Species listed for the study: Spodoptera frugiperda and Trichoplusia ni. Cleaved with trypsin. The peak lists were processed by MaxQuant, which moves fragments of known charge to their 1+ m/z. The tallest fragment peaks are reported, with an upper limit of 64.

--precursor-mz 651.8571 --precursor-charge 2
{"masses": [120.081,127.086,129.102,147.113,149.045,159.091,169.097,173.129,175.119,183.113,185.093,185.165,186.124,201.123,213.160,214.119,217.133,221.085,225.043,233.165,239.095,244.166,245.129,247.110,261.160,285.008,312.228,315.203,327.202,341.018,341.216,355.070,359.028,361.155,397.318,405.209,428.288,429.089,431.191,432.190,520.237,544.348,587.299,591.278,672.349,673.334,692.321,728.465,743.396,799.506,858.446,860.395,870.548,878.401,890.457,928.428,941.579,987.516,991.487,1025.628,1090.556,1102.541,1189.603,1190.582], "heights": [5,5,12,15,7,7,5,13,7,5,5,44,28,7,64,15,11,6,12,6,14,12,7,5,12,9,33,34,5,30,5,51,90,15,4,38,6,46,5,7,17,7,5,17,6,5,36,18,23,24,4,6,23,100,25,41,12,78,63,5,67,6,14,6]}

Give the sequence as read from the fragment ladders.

Precursor neutral mass is 1301.700 Da (m/z 651.8571, charge state 2+).

y ladder, read from the C-terminal end, beginning with water plus a proton (19.018):
y1 175.119: +156.101 = R
y3 405.209: +230.090 = a gap that may be E + T, or M + V (this step gives no order)
y4 520.237: +115.028 = perhaps D
y5 591.278: +71.041 = A
y6 692.321: +101.043 = T
y7 878.401: +186.080 = W
y8 991.487: +113.086 = L/I
y9 1090.556: +99.069 = V
Mass difference, last y ion to MH+: 212.15 = a gap that may be L/I + V (this step gives no order)

The b-ion series, read from the N-terminus, with a start of 1.007 (one proton):
b2 213.160: +212.153 = a gap that may be L/I + V (this step gives no order)
b3 312.228: +99.068 = V

Sequence with mass gaps: [gap 212.153]VLWTA[gap 115.028][gap 230.090]R. Read L as L or I.

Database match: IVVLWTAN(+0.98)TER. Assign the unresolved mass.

- IV: calculated 212.152, observed 212.153
- N(+0.98): calculated 115.027, observed 115.028
- TE: calculated 230.090, observed 230.090
The whole peptide comes to 1301.698 Da, against 1301.700 measured.

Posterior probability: 99%
Matched peaks: 159.091 -> immonium W; 175.119 -> y1; 185.165 -> a2; 213.160 -> b2; 312.228 -> b3; 405.209 -> y3; 431.191 -> y7-NH3++; 520.237 -> y4; 591.278 -> y5; 692.321 -> y6; 860.395 -> y7-H2O; 878.401 -> y7; 991.487 -> y8; 1090.556 -> y9